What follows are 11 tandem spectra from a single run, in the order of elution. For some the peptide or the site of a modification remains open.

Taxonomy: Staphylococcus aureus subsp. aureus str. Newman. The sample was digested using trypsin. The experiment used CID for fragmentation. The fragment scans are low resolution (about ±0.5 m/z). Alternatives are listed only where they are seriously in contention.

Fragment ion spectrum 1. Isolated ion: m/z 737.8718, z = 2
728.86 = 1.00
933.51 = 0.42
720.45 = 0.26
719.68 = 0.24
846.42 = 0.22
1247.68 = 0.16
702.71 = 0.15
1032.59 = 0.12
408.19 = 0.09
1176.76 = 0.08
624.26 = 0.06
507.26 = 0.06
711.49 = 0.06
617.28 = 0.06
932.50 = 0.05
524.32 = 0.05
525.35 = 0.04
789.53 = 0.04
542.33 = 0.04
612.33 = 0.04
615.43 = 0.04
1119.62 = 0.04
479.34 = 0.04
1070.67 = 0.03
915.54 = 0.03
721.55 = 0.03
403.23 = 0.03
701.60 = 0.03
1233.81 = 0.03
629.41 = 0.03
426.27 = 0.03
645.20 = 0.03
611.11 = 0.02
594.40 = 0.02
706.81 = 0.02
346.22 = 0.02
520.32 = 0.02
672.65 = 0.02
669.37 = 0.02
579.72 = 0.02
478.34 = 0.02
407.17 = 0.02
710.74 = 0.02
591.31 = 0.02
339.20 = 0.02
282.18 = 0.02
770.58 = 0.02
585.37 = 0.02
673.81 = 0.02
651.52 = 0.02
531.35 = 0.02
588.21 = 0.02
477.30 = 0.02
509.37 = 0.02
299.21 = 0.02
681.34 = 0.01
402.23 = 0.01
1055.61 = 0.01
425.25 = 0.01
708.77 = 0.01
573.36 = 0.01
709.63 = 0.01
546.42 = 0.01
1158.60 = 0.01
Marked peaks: 403.23 y(3) +TFK[+8.0142], 531.35 y(4) +Q, 789.53 y(7) +SGN, 846.42 y(8) +G, 933.51 y(9) +S, 1032.59 y(10) +V, 1119.62 y(11) +S, 1176.76 y(12) +G, 1247.68 y(13) +A, 542.33 b(6), 629.41 b(7) +S, 915.54 y(9)-H2O, 426.27 b(5)-NH3, 524.32 b(6)-H2O, 612.33 b(7)-NH3, 669.37 b(8)-NH3, 728.86 p-H2O++
What it could be:
#1 QVAGSVSGSGNQTFK[+8.0142]: almost certain
Molecular formula: C55[13C]6H99N17[15N]2O23
Precursor neutral mass: 1473.729 Da

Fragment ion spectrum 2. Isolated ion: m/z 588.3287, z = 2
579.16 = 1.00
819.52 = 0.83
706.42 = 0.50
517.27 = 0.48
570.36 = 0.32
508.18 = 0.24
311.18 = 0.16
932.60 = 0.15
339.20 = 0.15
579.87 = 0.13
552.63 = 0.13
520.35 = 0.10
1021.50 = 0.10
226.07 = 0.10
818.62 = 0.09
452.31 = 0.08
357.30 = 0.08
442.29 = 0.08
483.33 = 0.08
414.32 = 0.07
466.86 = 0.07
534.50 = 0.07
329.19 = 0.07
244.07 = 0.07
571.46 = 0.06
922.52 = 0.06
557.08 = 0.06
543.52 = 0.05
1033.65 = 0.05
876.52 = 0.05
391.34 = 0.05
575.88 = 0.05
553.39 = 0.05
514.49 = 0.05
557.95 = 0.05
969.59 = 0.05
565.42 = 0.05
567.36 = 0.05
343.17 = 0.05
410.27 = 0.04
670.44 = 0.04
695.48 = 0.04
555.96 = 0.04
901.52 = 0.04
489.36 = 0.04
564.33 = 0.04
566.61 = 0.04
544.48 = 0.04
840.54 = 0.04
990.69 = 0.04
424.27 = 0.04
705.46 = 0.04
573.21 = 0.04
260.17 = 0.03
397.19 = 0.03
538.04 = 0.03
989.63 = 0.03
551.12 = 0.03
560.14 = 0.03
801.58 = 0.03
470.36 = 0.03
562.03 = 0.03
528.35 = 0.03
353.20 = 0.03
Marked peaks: 391.34 y(3) +HVK[+8.0142], 520.35 y(4) +E, 706.42 y(6) +DA, 819.52 y(7) +I, 410.27 y(7)++, 932.60 y(8) +I, 466.86 y(8)++, 1033.65 y(9) +T, 517.27 y(9)++, 357.30 b(4), 470.36 b(5) +I, 922.52 b(9), 1021.50 b(10) +V, 801.58 y(7)-H2O, 226.07 b(3)-H2O, 339.20 b(4)-H2O, 452.31 b(5)-H2O, 567.36 b(6)-H2O, 329.19 a(4), 579.16 p-H2O++
What it could be:
#1 AATIIDAEHVK[+8.0142]: almost certain
Molecular formula: C45[13C]6H86N12[15N]2O17
Precursor neutral mass: 1174.643 Da

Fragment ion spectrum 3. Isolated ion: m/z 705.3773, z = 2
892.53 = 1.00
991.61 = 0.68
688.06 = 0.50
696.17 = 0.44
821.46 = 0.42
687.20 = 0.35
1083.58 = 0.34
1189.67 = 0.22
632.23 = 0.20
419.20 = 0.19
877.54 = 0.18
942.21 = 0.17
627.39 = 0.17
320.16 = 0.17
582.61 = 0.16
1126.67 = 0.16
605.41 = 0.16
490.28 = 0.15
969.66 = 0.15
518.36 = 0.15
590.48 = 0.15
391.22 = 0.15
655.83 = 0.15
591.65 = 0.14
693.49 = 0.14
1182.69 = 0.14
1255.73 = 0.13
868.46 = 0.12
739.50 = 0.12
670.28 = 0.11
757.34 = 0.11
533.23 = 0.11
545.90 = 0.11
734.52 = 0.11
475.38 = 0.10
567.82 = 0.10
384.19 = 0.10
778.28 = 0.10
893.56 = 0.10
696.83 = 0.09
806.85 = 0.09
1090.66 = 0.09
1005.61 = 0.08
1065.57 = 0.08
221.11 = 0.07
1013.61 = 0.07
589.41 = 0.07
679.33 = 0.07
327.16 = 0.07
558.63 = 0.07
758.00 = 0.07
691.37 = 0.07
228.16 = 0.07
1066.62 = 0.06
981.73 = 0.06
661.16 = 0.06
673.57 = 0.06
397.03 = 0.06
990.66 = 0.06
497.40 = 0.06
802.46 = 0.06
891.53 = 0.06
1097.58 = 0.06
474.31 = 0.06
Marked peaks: 605.41 y(5), 734.52 y(6) +E, 821.46 y(7) +S, 892.53 y(8) +A, 991.61 y(9) +V, 1090.66 y(10) +V, 545.90 y(10)++, 627.39 y(11)++ +Y, 655.83 y(12)++ +G, 320.16 b(3) +VGY, 419.20 b(4) +V, 518.36 b(5) +V, 589.41 b(6) +A, 1013.61 b(10), 1126.67 b(11) +I, 1255.73 b(12) +E, 391.22 a(4), 490.28 a(5), 696.17 p-H2O++, 893.56 y(8) 13C
What it could be:
#1 VGYVVASEHAIEK[+8.0142]: almost certain
Molecular formula: C57[13C]6H100N14[15N]2O20
Precursor neutral mass: 1408.740 Da

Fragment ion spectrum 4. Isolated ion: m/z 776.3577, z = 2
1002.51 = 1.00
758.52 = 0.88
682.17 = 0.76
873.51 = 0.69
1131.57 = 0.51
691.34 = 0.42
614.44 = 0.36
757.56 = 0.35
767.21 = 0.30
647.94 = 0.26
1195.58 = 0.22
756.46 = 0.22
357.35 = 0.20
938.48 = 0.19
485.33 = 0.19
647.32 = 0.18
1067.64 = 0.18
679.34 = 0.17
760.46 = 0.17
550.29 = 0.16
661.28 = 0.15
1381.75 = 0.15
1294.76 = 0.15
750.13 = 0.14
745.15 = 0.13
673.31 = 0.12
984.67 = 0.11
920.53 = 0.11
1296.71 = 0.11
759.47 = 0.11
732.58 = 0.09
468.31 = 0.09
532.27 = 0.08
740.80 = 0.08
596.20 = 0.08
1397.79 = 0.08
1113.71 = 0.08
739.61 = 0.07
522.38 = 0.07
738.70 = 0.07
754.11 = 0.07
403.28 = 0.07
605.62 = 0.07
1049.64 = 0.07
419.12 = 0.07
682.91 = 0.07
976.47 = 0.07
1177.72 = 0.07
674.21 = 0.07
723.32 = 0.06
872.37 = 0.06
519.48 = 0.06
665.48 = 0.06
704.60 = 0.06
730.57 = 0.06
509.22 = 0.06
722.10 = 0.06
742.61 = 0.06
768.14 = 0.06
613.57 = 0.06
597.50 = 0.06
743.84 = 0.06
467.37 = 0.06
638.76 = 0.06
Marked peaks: 357.35 y(3) +TTK[+8.0142], 485.33 y(4) +Q, 614.44 y(5) +E, 873.51 y(7) +VC[+57.0215], 1002.51 y(8) +E, 1131.57 y(9) +E, 1294.76 y(10) +Y, 647.94 y(10)++, 1381.75 y(11) +S, 691.34 y(11)++, 550.29 b(5), 679.34 b(6) +E, 938.48 b(8) +VC[+57.0215], 1067.64 b(9) +E, 1195.58 b(10) +Q, 1296.71 b(11) +T, 1397.79 b(12) +T, 467.37 y(4)-H2O, 468.31 y(4)-NH3, 756.46 y(6)-H2O, 1113.71 y(9)-H2O, 403.28 b(4)-H2O, 532.27 b(5)-H2O, 661.28 b(6)-H2O, 760.46 b(7)-H2O, 920.53 b(8)-H2O, 1049.64 b(9)-H2O, 522.38 a(5), 767.21 p-H2O++
What it could be:
#1 GLSYEEVC[+57.0215]EQTTK[+8.0142]: almost certain
Molecular formula: C58[13C]6H102N14[15N]2O26S
Precursor neutral mass: 1550.701 Da

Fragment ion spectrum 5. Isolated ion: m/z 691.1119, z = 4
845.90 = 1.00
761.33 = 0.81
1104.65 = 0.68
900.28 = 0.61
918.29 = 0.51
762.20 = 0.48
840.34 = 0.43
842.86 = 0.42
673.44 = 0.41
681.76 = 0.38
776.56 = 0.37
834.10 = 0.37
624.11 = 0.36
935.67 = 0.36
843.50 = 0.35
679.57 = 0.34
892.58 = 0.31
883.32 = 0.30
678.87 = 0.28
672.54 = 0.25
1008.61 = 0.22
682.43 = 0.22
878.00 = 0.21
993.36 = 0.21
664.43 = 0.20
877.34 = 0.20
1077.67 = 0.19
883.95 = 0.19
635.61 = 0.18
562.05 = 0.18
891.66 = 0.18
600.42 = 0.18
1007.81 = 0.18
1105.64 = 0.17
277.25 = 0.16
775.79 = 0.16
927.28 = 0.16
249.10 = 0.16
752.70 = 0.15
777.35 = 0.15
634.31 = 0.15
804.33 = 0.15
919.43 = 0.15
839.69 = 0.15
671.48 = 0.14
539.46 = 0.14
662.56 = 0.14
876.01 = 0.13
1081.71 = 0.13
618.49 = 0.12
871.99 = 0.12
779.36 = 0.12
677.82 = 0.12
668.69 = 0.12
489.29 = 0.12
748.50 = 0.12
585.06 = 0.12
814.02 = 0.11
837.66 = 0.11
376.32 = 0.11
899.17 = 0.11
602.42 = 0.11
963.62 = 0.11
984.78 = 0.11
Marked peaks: 748.50 y(6), 1008.61 y(8) +PY, 761.33 y(12)++, 842.86 y(13)++ +Y, 900.28 y(14)++ +N, 935.67 y(15)++ +A, 993.36 y(16)++ +D, 662.56 y(16)+++, 845.90 y(21)+++, 664.43 b(6), 892.58 b(8) +ID, 963.62 b(9) +A, 1077.67 b(10) +N, 539.46 b(10)++, 1007.81 b(17)++, 624.11 y(10)++ or y(15)+++
What it could be:
#1 LLDK[+8.0142]GEIDANYFQHTPYLNTEK[+8.0142]K[+8.0142]: almost certain
Molecular formula: C106[13C]18H189N25[15N]6O39
Precursor neutral mass: 2760.418 Da

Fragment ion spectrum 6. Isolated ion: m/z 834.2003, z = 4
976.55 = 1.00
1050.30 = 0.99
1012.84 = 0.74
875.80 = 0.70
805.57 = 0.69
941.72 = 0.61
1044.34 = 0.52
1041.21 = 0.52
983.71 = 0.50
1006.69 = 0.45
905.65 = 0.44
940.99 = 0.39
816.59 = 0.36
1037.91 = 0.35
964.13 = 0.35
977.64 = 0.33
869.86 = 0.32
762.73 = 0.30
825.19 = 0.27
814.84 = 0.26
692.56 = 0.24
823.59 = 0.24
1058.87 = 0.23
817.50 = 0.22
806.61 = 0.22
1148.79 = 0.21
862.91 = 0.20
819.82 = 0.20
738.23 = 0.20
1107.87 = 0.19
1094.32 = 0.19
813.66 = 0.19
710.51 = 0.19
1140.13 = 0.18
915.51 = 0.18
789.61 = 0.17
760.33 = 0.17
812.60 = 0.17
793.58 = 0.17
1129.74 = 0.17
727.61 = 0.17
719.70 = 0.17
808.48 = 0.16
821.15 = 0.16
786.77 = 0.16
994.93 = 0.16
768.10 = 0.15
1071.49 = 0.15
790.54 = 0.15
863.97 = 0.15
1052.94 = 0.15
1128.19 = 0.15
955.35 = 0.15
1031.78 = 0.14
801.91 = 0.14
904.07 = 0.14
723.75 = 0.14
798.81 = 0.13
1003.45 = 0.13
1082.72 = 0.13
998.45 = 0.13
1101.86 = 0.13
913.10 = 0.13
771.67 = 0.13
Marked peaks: 905.65 y(16)++, 940.99 y(17)++ +A, 1148.79 y(21)++, 875.80 y(24)+++ +ITN, 710.51 b(7), 823.59 b(8) +I, 805.57 y(14)++ or b(8)-H2O, 976.55 y(18)++ or b(19)++
What it could be:
#1 SVISPIIITNTDQAASINIYDENAVIK[+8.0142]GETK[+8.0142]: highly likely
Molecular formula: C133[13C]12H241N33[15N]4O51
Precursor neutral mass: 3332.772 Da

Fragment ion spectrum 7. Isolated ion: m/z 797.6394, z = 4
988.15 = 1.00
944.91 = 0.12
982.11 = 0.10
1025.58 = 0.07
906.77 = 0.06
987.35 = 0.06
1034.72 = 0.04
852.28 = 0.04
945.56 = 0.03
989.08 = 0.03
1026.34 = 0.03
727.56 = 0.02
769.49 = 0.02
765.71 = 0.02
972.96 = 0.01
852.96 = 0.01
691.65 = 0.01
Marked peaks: 727.56 y(19)+++, 852.28 y(22)+++ +MQD, 988.15 y(25)+++ +EDY, 1025.58 y(26)+++ +I, 982.11 y(25)-H2O+++, 944.91 y(16)++ or y(24)+++
What it could be:
#1 LIEDYMQDVK[+8.0142]GDENFIADGLSFEQMK[+8.0142]K[+8.0142]: highly likely
Molecular formula: C121[13C]18H215N27[15N]6O47S2
Precursor neutral mass: 3186.528 Da

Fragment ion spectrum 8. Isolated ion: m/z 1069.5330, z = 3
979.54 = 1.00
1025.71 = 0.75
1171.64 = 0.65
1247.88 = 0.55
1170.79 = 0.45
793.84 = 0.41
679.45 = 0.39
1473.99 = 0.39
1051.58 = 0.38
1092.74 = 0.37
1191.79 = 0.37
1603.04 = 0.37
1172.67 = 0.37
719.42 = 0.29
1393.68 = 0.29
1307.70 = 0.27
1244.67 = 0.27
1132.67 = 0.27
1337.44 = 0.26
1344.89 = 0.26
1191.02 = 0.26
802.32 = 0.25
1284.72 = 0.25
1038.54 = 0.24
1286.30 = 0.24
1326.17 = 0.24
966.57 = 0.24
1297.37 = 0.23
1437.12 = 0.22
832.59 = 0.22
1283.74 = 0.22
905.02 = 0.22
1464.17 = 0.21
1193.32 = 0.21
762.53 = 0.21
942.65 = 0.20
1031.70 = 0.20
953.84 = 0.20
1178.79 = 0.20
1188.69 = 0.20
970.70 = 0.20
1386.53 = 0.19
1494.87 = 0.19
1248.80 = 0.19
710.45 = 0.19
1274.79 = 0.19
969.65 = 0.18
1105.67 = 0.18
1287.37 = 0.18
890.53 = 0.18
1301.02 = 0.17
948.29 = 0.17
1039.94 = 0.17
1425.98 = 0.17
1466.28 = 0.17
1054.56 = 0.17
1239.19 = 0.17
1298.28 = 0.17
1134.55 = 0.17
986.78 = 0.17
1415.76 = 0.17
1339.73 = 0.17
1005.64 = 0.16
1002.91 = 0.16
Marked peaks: 719.42 y(5), 832.59 y(6) +L, 979.54 y(7) +F, 1092.74 y(8) +I, 1307.70 y(10) +NT, 1191.79 y(19)++, 1425.98 y(23)++, 1188.69 b(11), 1244.67 b(22)++, 1171.64 b(11)-NH3, 1105.67 b(20)-H2O++, 1172.67 b(11)-NH3 13C
What it could be:
#1 GADIQNILSFEK[+8.0142]DYPEANTIFLEQNYR[+10.0083]: highly likely
Molecular formula: C131[13C]12H214N30[15N]6O47
Precursor neutral mass: 3205.577 Da

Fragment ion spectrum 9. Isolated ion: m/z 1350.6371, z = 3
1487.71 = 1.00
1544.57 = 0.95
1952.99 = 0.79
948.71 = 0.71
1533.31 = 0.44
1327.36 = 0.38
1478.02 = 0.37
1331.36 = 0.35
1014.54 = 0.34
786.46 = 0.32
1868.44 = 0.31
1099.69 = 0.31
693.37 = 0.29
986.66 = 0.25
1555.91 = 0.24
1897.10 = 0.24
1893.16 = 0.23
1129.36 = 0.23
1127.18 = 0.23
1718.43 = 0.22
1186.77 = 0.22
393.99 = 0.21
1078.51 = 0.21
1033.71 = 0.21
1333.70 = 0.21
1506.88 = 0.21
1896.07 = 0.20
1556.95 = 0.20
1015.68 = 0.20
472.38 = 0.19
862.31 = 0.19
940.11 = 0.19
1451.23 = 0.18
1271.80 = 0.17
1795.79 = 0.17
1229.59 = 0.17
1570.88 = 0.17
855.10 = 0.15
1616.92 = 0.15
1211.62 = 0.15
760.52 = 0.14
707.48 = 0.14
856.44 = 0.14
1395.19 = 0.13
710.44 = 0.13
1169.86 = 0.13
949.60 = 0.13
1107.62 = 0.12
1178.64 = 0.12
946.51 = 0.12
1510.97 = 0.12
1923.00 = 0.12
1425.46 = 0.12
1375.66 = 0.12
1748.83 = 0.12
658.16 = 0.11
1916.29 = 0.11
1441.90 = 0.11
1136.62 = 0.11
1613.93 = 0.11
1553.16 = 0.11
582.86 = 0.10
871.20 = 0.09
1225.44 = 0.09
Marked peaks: 986.66 y(9), 1186.77 y(11) +TV, 1014.54 y(19)++, 1129.36 y(21)++ +QT, 1331.36 y(25)++, 1395.19 y(27)++ +GA, 1487.71 y(29)++ +PS, 1544.57 y(30)++ +N, 1616.92 y(31)-H2O++, 946.51 b(9)-NH3, 1718.43 y(33)++ or b(33)++
What it could be:
#1 ESNGQVNAYNPSGASGLFQTMPGWGPTN[+0.9840]TVDQQINAAVK: less likely
#2 ESN[+0.9840]GQVNAYNPSGASGLFQTMPGWGPTNTVDQQINAAVK: less likely
#3 ESNGQVNAYNPSGASGLFQ[+0.9840]TMPGWGPTNTVDQQINAAVK: less likely
#4 ESNGQVNAYN[+0.9840]PSGASGLFQTMPGWGPTNTVDQQINAAVK: less likely
Precursor neutral mass: 4048.889 Da

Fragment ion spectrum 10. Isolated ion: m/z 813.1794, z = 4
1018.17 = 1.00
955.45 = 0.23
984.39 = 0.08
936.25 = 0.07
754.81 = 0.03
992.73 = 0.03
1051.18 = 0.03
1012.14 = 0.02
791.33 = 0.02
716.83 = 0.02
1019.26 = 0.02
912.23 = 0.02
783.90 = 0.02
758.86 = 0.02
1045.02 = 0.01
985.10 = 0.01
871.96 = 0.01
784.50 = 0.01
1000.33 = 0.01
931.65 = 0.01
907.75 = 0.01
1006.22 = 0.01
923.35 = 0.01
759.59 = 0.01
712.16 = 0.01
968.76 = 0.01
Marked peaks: 936.25 y(16)++, 992.73 y(17)++ +L, 955.45 y(25)+++, 984.39 y(26)+++ +S, 1018.17 y(27)+++ +T, 1051.18 y(28)+++ +V, 754.81 b(15)++
What it could be:
#1 VVTSPSFSPDK[+8.0142]ILGAILFEQTMDR[+10.0083]EVESK[+8.0142]: highly likely
Molecular formula: C125[13C]18H231N27[15N]8O47S
Precursor neutral mass: 3248.688 Da

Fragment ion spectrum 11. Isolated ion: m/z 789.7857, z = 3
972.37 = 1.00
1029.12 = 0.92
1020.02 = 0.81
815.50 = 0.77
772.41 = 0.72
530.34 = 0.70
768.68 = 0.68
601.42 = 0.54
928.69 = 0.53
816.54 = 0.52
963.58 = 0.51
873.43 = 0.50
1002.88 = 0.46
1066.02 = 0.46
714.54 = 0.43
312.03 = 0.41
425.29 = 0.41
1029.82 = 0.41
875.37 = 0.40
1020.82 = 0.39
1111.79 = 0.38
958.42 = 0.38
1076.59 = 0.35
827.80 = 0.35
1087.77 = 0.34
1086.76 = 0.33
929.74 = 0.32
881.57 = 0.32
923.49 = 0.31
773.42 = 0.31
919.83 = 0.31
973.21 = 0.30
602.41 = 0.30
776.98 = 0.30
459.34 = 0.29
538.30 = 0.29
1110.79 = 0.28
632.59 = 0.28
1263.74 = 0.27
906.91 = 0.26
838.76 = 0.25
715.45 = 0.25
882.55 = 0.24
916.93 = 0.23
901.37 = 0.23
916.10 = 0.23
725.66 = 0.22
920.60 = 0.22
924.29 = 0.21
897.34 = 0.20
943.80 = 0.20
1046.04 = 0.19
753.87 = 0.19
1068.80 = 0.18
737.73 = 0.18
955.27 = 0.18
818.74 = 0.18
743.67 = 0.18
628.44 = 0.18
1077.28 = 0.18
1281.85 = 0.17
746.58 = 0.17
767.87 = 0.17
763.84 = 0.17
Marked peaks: 459.34 y(4), 530.34 y(5) +A, 601.42 y(6) +A, 714.54 y(7) +L, 815.50 y(8) +T, 928.69 y(9) +I, 1029.82 y(10) +T, 1086.76 y(11) +G, 972.37 y(19)++, 425.29 b(4), 538.30 b(5) +I, 881.57 b(8) +DDI, 1281.85 b(12), 776.98 b(15)++ +GTI, 827.80 b(16)++ +T, 919.83 b(18)++ +LA, 955.27 b(19)++ +A, 1263.74 b(12)-H2O, 632.59 b(12)-H2O++, 767.87 b(15)-H2O++, 818.74 b(16)-H2O++, 715.45 y(7) 13C, 816.54 y(8) 13C, 929.74 y(9) 13C
What it could be:
#1 [+26.0157]-TAIIIDDIIDTAGTITLAAQALK: highly likely
Precursor neutral mass: 2366.335 Da